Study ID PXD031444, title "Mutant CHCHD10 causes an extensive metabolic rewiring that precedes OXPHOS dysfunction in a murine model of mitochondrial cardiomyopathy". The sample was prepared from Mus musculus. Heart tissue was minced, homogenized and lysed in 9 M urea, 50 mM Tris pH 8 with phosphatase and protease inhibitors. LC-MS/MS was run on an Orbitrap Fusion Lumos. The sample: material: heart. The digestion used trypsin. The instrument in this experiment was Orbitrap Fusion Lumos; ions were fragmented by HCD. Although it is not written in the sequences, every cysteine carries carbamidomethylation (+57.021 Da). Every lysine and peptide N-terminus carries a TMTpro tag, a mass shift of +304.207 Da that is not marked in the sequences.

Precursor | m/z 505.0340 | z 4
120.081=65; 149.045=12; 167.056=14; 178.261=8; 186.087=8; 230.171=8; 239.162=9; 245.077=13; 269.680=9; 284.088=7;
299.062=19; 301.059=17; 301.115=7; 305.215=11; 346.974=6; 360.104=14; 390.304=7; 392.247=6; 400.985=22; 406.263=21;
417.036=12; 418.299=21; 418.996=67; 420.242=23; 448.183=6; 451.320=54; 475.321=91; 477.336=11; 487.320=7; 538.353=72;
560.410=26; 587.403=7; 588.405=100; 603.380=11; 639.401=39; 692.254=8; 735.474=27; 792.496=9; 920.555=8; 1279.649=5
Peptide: IGIFGQDEDVTSK 0.99
Modifications: only the fixed ones | Formula: C77[13C]14H147N17[15N]4O29 | Monoisotopic mass: 2016.1025 Da | Mass error: +2.2 ppm | Intensity explained: 67% | Bond coverage: 10 of 12 | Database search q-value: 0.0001 | From protein: Sarcoplasmic/endoplasmic reticulum calcium ATPase 2 (Atp2a2, O55143) | Position in protein: 638-650 | Residues whose order the peaks leave open: D7-D9
What each peak is:
120.081,imm(F)
186.087,int(GQ)
245.077,int(DE)
269.680,y2^2+
301.115,int(GQD)
305.215,tag ion
360.104,int(DED)
390.304,a1
418.299,b1
448.183,int(FGQD)
451.320,y1
475.321,b2
538.353,y2
560.410,a3
588.405,b3
639.401,y3
735.474,b4
792.496,b5
920.555,b6
1279.649,b9